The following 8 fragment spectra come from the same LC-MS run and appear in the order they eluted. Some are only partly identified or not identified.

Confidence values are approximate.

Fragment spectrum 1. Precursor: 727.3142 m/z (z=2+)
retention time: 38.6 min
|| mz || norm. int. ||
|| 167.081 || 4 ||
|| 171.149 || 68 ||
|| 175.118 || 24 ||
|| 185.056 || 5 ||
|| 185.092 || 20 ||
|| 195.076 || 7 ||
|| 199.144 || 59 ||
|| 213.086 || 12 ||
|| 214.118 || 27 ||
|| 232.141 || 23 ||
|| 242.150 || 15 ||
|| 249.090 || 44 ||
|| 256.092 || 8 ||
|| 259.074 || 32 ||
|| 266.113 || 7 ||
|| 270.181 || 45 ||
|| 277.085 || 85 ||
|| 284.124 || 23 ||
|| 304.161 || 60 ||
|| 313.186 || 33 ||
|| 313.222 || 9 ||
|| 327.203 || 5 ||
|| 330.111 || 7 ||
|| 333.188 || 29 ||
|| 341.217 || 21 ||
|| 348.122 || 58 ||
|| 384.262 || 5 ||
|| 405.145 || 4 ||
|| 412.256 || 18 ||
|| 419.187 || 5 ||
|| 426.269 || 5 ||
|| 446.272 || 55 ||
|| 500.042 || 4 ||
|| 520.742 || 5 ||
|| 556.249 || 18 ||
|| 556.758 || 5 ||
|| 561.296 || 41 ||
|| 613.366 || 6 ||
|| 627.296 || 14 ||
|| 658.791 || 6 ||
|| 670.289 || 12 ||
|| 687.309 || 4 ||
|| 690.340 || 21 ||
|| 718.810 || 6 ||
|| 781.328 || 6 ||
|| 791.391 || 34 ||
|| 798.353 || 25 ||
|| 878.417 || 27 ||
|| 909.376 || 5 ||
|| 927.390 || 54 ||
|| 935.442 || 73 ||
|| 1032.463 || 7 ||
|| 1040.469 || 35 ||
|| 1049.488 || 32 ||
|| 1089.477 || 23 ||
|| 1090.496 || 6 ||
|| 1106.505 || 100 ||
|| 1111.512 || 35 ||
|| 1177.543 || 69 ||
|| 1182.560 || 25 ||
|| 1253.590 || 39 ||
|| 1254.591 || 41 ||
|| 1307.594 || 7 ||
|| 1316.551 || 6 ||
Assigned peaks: 175.118 = y1, 232.141 = y2, 333.188 = y3, 446.272 = y4, 561.296 = y5, 690.340 = y6, 791.391 = y7, 878.417 = y8, 935.442 = y9, 1049.488 = y10, 1106.505 = y11, 1177.543 = y12, 277.085 = b2, 348.122 = b3, 405.145 = b4, 1032.463 = y10-NH3, 1089.477 = y11-NH3, 213.086 = b2-CH4SO, 259.074 = b2-H2O, 284.124 = b3-CH4SO, 330.111 = b3-H2O, 249.090 = a2
First choice: M[+15.9949]EAGNGSTEDLTGR - 99%
Theoretical neutral mass: 1452.6151 Da; Matched intensity: 51%; Bonds covered: 12 of 13; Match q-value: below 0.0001; Protein's organism: Pseudomonas aeruginosa
Probably co-isolated: VVAAAIEQNHDER (2+), giving 199.144 = b2, 270.181 = b3, 304.161 = y2, 341.217 = b4, 412.256 = b5, 419.187 = y3, 556.249 = y4, 670.289 = y5, 798.353 = y6, 927.390 = y7, 1040.469 = y8, 1111.512 = y9, 1253.590 = y11

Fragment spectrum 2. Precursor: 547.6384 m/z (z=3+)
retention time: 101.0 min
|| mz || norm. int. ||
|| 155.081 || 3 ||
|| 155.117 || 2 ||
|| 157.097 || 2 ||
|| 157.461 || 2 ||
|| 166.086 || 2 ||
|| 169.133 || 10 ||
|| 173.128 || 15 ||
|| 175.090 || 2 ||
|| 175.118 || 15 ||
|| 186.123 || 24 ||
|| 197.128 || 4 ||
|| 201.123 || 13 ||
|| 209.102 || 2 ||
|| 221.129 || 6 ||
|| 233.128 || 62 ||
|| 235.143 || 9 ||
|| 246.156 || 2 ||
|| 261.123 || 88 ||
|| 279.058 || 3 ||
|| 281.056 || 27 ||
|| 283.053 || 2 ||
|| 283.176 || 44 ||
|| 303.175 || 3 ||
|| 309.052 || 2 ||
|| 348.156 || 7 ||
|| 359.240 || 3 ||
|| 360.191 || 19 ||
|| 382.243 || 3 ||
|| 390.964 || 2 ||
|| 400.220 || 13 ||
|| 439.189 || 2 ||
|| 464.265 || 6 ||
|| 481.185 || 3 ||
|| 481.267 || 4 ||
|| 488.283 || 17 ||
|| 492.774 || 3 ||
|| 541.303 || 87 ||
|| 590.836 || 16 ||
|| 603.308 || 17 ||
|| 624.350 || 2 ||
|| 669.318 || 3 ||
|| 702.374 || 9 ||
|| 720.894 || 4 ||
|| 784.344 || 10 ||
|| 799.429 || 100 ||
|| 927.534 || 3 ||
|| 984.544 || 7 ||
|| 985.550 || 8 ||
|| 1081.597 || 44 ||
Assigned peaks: 175.118 = y1, 246.156 = y2, 359.240 = y3, 488.283 = y4, 603.308 = y5, 702.374 = y6, 799.429 = y7, 400.220 = y7²⁺, 464.265 = y8²⁺, 984.544 = y9, 492.774 = y9²⁺, 1081.597 = y10, 541.303 = y10²⁺, 590.836 = y11²⁺, 720.894 = y13²⁺, 201.123 = b2, 173.128 = a2, 155.081 = internal PG, 169.133 = internal VP-CO, 186.123 = internal GK, 197.128 = internal VP, 233.128 = internal PY-CO, 261.123 = internal PY, 283.176 = internal PGK, 348.156 = internal SPY, 360.191 = internal PYV, 382.243 = internal VPGK, 985.550 = y9+i
First choice: LSPYVPGKPVDELAR - 99%
Theoretical neutral mass: 1639.8934 Da; Matched intensity: 88%; Bonds covered: 12 of 14; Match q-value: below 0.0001; Protein's organism: Pseudomonas aeruginosa

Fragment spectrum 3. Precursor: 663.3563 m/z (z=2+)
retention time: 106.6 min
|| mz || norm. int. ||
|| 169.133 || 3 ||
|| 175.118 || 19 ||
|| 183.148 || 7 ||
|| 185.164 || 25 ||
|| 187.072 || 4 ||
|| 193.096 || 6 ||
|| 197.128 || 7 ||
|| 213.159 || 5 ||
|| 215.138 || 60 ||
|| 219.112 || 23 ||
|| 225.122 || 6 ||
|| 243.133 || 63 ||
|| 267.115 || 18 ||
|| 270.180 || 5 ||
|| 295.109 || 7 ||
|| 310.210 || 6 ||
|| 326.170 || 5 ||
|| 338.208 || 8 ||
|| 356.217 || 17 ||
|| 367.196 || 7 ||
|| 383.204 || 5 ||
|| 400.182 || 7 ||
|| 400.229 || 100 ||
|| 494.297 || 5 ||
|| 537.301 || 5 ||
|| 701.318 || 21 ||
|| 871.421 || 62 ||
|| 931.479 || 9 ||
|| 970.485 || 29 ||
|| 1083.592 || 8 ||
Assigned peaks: 175.118 = y1, 400.229 = y3, 701.318 = y6, 871.421 = y8, 970.485 = y9, 243.133 = b2, 356.217 = b3, 383.204 = y3-NH3, 225.122 = b2-H2O, 338.208 = b3-H2O, 494.297 = b5-H2O, 215.138 = a2, 185.164 = internal LV-CO, 187.072 = internal GE, 213.159 = internal LV, 270.180 = internal LVG
First choice: EILVGLGEDPQR - 99%
Theoretical neutral mass: 1324.6987 Da; Matched intensity: 79%; Bonds covered: 6 of 11; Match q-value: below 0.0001; Protein's organism: Pseudomonas aeruginosa

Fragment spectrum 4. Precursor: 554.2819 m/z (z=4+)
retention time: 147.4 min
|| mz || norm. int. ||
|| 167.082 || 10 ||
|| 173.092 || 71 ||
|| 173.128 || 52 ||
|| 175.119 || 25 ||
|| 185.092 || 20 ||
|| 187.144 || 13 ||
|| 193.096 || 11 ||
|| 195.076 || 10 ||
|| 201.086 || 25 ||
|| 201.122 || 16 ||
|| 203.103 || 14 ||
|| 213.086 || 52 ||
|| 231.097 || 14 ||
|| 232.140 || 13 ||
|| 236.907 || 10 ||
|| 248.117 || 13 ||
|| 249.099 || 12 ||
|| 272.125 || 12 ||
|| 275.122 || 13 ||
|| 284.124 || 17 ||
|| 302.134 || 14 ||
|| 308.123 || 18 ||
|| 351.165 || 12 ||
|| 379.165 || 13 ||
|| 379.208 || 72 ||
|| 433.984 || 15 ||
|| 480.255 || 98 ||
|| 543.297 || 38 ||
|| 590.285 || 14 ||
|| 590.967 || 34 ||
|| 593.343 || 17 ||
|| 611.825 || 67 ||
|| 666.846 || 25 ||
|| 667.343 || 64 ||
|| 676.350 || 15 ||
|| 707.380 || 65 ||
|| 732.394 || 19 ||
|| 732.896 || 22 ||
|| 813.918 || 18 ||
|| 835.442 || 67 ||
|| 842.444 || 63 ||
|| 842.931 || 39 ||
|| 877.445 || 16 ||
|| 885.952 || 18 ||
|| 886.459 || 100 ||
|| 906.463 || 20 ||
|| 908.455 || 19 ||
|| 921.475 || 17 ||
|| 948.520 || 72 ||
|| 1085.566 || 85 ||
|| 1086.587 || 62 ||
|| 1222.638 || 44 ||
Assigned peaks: 175.119 = y1, 232.140 = y2, 379.208 = y3, 480.255 = y4, 593.343 = y5, 707.380 = y6, 835.442 = y7, 948.520 = y8, 1085.566 = y9, 543.297 = y9²⁺, 1222.638 = y10, 611.825 = y10²⁺, 732.394 = y12²⁺, 813.918 = y13²⁺, 842.444 = y14²⁺, 885.952 = y15²⁺, 590.967 = y15³⁺, 921.475 = y16²⁺, 272.125 = b3, 666.846 = y11-H2O²⁺, 667.343 = y11-NH3²⁺, 877.445 = y15-NH3²⁺, 173.092 = internal TA, 201.086 = internal AE, 203.103 = internal ET-CO, 213.086 = internal ET-H2O, 231.097 = internal ET, 275.122 = internal HH, 284.124 = internal AET-H2O, 302.134 = internal AET, 308.123 = internal SGY, 732.896 = y12²⁺+i
First choice: AAETASGYIQHHLQNLTFGR - 99%
Theoretical neutral mass: 2213.0978 Da; Matched intensity: 72%; Bonds covered: 16 of 19; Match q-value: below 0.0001; Protein's organism: Pseudomonas aeruginosa

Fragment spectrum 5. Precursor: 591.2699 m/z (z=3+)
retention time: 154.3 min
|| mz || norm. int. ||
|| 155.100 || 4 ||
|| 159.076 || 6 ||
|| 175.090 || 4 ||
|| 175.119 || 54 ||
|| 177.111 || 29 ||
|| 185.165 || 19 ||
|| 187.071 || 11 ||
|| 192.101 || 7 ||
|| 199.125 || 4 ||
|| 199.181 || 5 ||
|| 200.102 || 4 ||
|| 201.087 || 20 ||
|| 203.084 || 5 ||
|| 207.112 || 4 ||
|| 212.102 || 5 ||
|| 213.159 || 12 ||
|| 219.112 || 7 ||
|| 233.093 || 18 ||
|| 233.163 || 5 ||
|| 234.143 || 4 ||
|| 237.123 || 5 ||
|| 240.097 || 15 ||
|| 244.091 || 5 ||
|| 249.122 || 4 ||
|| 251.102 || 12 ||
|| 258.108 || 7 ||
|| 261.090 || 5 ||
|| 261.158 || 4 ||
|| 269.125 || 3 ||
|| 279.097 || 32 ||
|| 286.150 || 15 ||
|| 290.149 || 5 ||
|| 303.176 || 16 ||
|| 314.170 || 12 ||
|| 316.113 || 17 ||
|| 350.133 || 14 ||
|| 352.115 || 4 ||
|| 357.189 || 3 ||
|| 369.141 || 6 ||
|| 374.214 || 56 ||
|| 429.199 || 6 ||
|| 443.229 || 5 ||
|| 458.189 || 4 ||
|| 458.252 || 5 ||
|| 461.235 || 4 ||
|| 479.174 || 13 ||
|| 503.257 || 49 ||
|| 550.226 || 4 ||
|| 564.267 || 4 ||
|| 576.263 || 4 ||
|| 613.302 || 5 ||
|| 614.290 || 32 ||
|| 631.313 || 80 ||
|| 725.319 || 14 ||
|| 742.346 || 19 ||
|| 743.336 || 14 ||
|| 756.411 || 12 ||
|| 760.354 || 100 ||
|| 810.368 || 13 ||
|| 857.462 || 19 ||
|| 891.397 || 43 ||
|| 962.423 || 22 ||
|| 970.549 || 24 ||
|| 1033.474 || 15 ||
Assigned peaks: 175.119 = y1, 303.176 = y2, 374.214 = y3, 503.257 = y4, 631.313 = y5, 760.354 = y6, 891.397 = y7, 962.423 = y8, 1033.474 = y9, 279.097 = b2, 350.133 = b3, 479.174 = b4, 810.368 = b7, 286.150 = y2-NH3, 357.189 = y3-NH3, 613.302 = y5-H2O, 614.290 = y5-NH3, 742.346 = y6-H2O, 743.336 = y6-NH3, 261.090 = b2-H2O, 251.102 = a2, 159.076 = internal DA-CO, 175.090 = internal AM-CO, 187.071 = internal DA, 200.102 = internal AQ, 201.087 = internal AE, 203.084 = internal AM, 219.112 = internal FA, 233.163 = internal LF-CO, 240.097 = internal EQ-H2O, 258.108 = internal EQ, 261.158 = internal LF, 290.149 = internal FAA, 314.170 = internal AEL, 316.113 = internal DAE, 429.199 = internal DAEL, 458.189 = internal EQEA, 461.235 = internal AELF
First choice: YDAELFAAMEQEAQR - 99%
Theoretical neutral mass: 1770.7883 Da; Matched intensity: 77%; Bonds covered: 12 of 14; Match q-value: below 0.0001; Protein's organism: Pseudomonas aeruginosa

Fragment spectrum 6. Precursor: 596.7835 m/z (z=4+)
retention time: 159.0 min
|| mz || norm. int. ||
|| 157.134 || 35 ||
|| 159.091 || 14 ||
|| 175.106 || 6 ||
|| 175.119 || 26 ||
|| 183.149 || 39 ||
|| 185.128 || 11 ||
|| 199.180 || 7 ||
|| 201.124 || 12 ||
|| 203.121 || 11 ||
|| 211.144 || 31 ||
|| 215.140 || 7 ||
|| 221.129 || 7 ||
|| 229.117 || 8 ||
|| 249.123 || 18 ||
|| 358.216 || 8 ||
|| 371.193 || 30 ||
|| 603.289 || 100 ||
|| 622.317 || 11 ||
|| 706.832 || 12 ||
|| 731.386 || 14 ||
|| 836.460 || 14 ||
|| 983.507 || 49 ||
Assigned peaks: 175.119 = y1, 603.289 = y5, 731.386 = y6, 185.128 = b2, 157.134 = a2
First choice: AITTFYFEYDSSDLKPEAMR - 60%

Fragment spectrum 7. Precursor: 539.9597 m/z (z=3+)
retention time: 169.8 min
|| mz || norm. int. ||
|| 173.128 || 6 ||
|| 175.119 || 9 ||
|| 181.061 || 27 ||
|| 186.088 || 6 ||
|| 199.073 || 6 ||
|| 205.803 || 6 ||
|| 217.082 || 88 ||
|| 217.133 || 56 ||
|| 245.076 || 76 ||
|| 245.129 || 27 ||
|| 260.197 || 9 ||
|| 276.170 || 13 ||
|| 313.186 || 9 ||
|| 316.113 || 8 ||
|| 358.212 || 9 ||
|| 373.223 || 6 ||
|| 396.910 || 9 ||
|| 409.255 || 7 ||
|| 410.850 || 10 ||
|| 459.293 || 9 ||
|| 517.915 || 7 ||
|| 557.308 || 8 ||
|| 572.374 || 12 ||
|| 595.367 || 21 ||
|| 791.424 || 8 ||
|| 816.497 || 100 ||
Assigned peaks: 260.197 = y2, 459.293 = y4, 572.374 = y5, 816.497 = y7, 245.076 = b2, 316.113 = b3, 217.082 = a2, 186.088 = internal AN, 217.133 = internal PF-CO, 245.129 = internal PF, 276.170 = internal FK, 313.186 = internal LAQ, 358.212 = internal PFL, 373.223 = internal PFK, 557.308 = internal PFLAQ
First choice: DEANPFKPFLAQLK - 90%
Theoretical neutral mass: 1616.8562 Da; Matched intensity: 79%; Bonds covered: 6 of 13; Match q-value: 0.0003; Protein's organism: Pseudomonas aeruginosa

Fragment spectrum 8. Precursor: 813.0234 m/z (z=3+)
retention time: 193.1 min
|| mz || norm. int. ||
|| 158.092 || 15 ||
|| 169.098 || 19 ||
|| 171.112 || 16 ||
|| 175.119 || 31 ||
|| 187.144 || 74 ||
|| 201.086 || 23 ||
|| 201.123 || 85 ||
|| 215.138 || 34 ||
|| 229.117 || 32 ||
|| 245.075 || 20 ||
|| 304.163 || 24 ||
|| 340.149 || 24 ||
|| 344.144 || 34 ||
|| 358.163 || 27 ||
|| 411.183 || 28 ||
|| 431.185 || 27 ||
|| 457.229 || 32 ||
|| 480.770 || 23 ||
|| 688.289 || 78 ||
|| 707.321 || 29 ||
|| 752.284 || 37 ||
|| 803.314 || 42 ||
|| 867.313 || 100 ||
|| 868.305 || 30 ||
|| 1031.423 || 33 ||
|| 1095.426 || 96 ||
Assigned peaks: 175.119 = y1, 304.163 = y2, 752.284 = y6, 867.313 = y7, 1095.426 = y9, 245.075 = b2, 358.163 = b3, 158.092 = y1-NH3, 688.289 = y6-CH4SO, 803.314 = y7-CH4SO, 1031.423 = y9-CH4SO, 340.149 = b3-H2O, 411.183 = b4-H2O, 344.144 = internal IDD, 457.229 = internal IDDL
First choice: EDLAEQSIDDLLDIDGM[+15.9949]DEER - 90%
Theoretical neutral mass: 2436.0486 Da; Matched intensity: 61%; Bonds covered: 7 of 20; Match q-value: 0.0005; Protein's organism: Pseudomonas aeruginosa

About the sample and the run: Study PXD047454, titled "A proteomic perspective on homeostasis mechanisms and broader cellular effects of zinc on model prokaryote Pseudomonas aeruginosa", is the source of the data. The biological material was derived from Pseudomonas aeruginosa PAO1. Protein digestion was performed with trypsin. What were the spectra measured on? Q Exactive.